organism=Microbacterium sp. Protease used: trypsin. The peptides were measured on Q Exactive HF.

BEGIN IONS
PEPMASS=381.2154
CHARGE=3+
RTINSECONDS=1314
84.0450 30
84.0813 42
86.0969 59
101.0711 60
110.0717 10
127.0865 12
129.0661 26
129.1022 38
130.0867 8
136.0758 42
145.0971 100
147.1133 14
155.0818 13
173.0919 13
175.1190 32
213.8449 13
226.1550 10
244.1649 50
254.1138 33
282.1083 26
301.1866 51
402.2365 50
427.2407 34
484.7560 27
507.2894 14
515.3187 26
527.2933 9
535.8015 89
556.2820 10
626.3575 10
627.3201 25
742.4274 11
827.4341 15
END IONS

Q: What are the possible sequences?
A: AGDRVQLTGPK
Match confidence: firm

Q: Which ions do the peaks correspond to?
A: 84.0450 immonium Q-NH3; 84.0813 immonium K-NH3; 86.0969 immonium L/I; 101.0711 a2; 127.0865 internal GP-CO; 129.0661 b2; 129.1022 y1-H2O; 130.0867 y1-NH3; 147.1133 y1; 155.0818 internal GP; 226.1550 y2-H2O; 244.1649 y2; 301.1866 y3; 402.2365 y4; 507.2894 y9++; 515.3187 y5; 527.2933 y10-NH3++; 535.8015 y10++; 626.3575 y6-NH3; 627.3201 b6